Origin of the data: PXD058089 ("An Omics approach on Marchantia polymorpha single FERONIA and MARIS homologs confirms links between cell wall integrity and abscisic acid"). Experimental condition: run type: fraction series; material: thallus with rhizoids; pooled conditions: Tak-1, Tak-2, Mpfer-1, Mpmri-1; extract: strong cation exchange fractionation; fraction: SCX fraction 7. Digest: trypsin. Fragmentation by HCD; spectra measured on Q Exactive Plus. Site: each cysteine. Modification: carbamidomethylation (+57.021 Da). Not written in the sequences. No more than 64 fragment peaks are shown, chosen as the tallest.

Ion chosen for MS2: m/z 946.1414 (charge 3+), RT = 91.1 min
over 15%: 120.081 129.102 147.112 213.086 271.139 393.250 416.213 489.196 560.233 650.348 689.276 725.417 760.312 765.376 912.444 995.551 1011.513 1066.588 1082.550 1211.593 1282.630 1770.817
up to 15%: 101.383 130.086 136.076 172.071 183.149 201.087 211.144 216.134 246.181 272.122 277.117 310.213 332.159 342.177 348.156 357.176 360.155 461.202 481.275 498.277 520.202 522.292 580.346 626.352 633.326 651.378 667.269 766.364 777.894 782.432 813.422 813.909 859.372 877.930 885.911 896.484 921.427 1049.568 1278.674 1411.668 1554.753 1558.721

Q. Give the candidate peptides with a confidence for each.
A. SKEAPLVGNVAPDFEAEAVFDQEFVK
Conf.: high

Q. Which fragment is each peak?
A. 120.081 is immonium F; 129.102 is y1-H2O; 130.086 is y1-NH3; 147.112 is y1; 172.071 is internal-GN; 183.149 is internal-PL-CO; 201.087 is internal-EA; 211.144 is internal-PL; 213.086 is internal-PD; 216.134 is b2; 246.181 is y2; 271.139 is internal-VGN; 272.122 is internal-AEA; 277.117 is internal-FE; 310.213 is internal-PLV; 342.177 is internal-GNVA; 348.156 is internal-FEA; 360.155 is internal-PDF; 393.250 is y3; 416.213 is b4; 481.275 is internal-PLVGN; 489.196 is internal-PDFE; 498.277 is b10++; 520.202 is internal-FDQE; 522.292 is y4; 560.233 is internal-PDFEA; 580.346 is internal-PLVGNV; 626.352 is b6; 633.326 is y5-NH3; 650.348 is y5; 689.276 is internal-PDFEAE; 725.417 is b7; 765.376 is y6; 777.894 is b15++; 782.432 is b8; 877.930 is b17++; 885.911 is y15++; 896.484 is b9; 912.444 is y7; 921.427 is y16++; 995.551 is b10; 1011.513 is y8; 1049.568 is b11-NH3; 1066.588 is b11; 1082.550 is y9; 1211.593 is y10; 1278.674 is b13; 1282.630 is y11; 1411.668 is y12; 1770.817 is y15

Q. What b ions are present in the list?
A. b2, b4, b6, b7, b8, b9, b10, b11, b13, b15 and b17.